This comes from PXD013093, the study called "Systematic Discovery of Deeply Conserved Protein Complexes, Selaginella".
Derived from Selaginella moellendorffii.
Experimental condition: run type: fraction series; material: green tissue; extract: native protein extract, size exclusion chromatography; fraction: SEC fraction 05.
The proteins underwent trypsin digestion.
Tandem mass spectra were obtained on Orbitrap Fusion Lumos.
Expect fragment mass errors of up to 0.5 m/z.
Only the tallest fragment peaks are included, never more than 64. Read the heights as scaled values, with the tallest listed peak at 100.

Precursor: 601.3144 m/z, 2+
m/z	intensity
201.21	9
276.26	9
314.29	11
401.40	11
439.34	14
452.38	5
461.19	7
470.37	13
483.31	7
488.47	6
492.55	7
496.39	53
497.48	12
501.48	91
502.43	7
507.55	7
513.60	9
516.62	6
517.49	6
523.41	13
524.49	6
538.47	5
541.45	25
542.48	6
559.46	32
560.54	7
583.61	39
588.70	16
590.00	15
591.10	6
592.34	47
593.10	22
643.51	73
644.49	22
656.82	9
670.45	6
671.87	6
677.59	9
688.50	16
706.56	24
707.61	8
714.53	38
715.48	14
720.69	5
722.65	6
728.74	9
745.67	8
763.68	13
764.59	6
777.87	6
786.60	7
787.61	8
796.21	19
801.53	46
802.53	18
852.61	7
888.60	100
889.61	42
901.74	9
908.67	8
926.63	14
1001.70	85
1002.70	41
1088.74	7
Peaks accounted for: 276.26: y2; 439.34: y3; 496.39: y4; 643.51: y5; 714.53: y6; 801.53: y7; 888.60: y8; 1001.70: y9; 501.48: y9^2; 201.21: b2; 314.29: b3; 401.40: b4; 488.47: b5; 559.46: b6; 706.56: b7; 763.68: b8; 926.63: b9; 470.37: b5-H2O; 541.45: b6-H2O; 688.50: b7-H2O; 908.67: b9-H2O; 592.34: prec-H2O^2; 497.48: y4 iso1; 560.54: b6 iso1; 644.49: y5 iso1; 707.61: b7 iso1; 715.48: y6 iso1; 764.59: b8 iso1; 802.53: y7 iso1; 889.61: y8 iso1; 1002.70: y9 iso1
Interpretation: SIISSAFGYTR
Est. probability: 0.99
Close rivals: none
Theoretical neutral mass: 1200.6139 Da
Share of listed intensity explained: 75%
Backbone bonds with an ion: 8 of 10
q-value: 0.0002
Stretches of unproven order: S1-I2, T10-R11